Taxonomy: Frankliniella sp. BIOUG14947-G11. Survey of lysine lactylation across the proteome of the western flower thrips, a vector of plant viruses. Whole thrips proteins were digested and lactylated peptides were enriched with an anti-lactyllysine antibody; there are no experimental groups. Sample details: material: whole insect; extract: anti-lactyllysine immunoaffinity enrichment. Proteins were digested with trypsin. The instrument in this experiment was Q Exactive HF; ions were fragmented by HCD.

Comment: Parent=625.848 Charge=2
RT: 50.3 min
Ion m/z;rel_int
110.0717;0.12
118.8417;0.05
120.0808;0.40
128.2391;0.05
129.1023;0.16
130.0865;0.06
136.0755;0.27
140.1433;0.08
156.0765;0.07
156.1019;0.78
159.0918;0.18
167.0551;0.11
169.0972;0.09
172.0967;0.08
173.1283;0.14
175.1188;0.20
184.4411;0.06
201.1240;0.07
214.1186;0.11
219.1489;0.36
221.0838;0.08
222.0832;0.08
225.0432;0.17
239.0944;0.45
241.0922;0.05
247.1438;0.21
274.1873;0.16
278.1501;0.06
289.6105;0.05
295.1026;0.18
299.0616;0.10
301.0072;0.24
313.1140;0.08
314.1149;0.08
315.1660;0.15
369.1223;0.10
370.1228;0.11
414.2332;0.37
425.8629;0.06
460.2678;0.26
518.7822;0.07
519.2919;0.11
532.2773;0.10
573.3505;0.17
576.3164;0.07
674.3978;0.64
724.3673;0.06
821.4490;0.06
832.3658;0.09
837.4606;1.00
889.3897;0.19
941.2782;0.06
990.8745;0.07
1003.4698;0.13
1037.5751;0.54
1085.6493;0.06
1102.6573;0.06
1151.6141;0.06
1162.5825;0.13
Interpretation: VNK(lac)YTIWVR
P(correct): 0.90
Elemental formula: C59H91N15O15
Calculated monoisotopic mass: 1249.6819 Da
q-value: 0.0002
From protein: Digestive cysteine proteinase 1 isoform X1 (LOC113212999, A0A6J1TAC5)
Neutral mass: 1249.681 Da
Order not fixed by the main ion series: none
Explained peaks:
y1: 175.1188
y2: 274.1873
y3: 460.2678
y4: 573.3505
y5: 674.3978
y6: 837.4606
y7: 1037.5751
y7++: 519.2919
y8: 1151.6141
y8++: 576.3164
b2: 214.1186
b3: 414.2332
int(NK(lac)): 315.1660
immonium Y: 136.0755
immonium W: 159.0918